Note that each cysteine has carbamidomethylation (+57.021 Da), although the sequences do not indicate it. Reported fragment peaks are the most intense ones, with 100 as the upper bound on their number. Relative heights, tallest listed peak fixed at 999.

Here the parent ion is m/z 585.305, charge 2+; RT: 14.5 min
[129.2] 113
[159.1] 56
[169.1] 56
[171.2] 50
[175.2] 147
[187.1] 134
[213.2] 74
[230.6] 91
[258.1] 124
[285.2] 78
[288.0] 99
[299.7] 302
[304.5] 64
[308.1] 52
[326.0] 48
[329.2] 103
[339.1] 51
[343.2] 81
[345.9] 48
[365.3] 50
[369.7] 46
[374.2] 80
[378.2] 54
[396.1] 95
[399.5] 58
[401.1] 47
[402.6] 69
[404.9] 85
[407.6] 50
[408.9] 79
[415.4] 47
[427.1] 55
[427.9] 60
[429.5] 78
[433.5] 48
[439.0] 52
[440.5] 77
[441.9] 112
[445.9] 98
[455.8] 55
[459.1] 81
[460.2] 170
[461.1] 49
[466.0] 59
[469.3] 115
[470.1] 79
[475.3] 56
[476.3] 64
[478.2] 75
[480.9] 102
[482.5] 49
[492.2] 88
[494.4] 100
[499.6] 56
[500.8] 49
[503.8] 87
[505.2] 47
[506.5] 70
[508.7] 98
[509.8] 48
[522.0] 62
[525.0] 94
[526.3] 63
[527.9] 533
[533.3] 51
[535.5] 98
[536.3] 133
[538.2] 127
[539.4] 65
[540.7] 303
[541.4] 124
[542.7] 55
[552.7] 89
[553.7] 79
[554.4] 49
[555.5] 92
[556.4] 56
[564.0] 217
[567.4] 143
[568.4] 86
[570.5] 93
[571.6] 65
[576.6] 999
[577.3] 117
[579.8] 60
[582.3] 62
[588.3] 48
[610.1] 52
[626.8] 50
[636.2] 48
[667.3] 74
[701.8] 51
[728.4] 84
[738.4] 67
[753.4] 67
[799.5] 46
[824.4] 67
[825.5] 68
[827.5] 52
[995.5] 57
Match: DAAAAGDRVPAR (high, 99%)
Molecular formula: C47H80N18O17; Theoretical neutral mass: 1168.5949 Da; Intensity explained: 27%; Backbone bonds with an ion: 7 of 11; Species: Methylorubrum extorquens; Residues whose order the peaks leave open: A5-R8, P10-A11
Peak identities:
159.1  a2
169.1  b2-H2O
175.2  y1
187.1  b2
258.1  b3
329.2  b4
343.2  y3
527.9  y11(2+)
576.6  precursor-H2O(2+)
728.4  b8
753.4  y7-NH3
824.4  y8-NH3
827.5  b9
995.5  b11

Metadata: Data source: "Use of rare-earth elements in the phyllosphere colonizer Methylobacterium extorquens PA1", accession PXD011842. The sample under study is from Methylorubrum extorquens PA1. Recorded for this sample: strain: PA1; material: bacterial cells; setting: in planta (Arabidopsis thaliana phyllosphere). Digestion of the proteins employed trypsin. Acquired on Orbitrap Fusion with HCD. Low-resolution MS/MS; allow 0.5 m/z on fragment masses.